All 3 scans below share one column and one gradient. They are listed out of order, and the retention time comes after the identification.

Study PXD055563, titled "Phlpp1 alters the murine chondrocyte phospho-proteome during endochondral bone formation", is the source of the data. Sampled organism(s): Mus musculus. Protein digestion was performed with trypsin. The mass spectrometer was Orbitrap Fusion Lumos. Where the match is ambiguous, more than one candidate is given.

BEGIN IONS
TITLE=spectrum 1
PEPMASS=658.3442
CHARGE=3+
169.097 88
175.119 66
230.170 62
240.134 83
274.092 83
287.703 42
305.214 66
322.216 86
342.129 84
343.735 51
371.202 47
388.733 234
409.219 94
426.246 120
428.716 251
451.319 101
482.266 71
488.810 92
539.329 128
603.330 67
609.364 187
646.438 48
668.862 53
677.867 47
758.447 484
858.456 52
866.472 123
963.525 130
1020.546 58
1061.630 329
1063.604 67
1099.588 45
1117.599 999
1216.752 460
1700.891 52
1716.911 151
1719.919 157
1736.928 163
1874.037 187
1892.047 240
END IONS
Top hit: (+304.21)-LRS(+79.97)DPGPPTEIPGPR
Assignment confidence: 99%
What each peak is: 1117.599: y11; 758.447: b4-H3PO4; 428.716: b4²⁺; 963.525: y9; 539.329: y5; 866.472: y8; 426.246: y4; 409.219: y4-NH3; 322.216: b3-H3PO4²⁺; 482.266: y9²⁺; 305.214: cleaved tag; 175.119: y1; 1020.546: y10; 668.862: b10-H3PO4²⁺; 371.202: b3²⁺; 1099.588: y11-H2O; 287.703: b2²⁺
Eluted at 69.0 min

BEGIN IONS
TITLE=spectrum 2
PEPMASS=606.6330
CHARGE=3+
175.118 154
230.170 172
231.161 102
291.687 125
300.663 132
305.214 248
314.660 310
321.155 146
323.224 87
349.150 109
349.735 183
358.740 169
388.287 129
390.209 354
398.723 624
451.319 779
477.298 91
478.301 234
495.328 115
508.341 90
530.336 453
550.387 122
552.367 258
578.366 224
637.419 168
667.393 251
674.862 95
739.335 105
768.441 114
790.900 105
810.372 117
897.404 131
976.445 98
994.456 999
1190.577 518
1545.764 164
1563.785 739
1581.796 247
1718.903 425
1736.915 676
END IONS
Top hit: (+304.21)-RS(+79.97)PVPSAFSDQSR
Assignment confidence: 99%
What each peak is: 994.456: y9; 1190.577: y11; 530.336: b2-H3PO4; 390.209: y3; 314.660: b2²⁺; 305.214: cleaved tag; 175.118: y1; 897.404: y8; 810.372: y7; 739.335: y6; 231.161: b1²⁺; 976.445: y9-H2O
Eluted at 54.5 min

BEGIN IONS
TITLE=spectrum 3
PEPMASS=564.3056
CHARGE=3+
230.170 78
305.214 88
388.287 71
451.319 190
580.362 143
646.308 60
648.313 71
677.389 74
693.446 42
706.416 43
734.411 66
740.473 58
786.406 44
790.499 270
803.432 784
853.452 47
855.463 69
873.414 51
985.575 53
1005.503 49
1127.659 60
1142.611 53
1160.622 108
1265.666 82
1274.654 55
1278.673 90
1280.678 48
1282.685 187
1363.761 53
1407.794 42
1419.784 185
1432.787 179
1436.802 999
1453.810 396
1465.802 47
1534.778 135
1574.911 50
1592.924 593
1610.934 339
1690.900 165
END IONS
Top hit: (+304.21)-SERGS(+79.97)PIEK(+304.21)
Assignment confidence: 99%
What each peak is: 803.432: b5-H3PO4; 790.499: y4; 451.319: y1; 1690.900: precursor; 580.362: y2; 305.214: cleaved tag; 677.389: b3; 734.411: b4; 1142.611: b8-H3PO4; 706.416: a4; 693.446: y3
Eluted at 44.8 min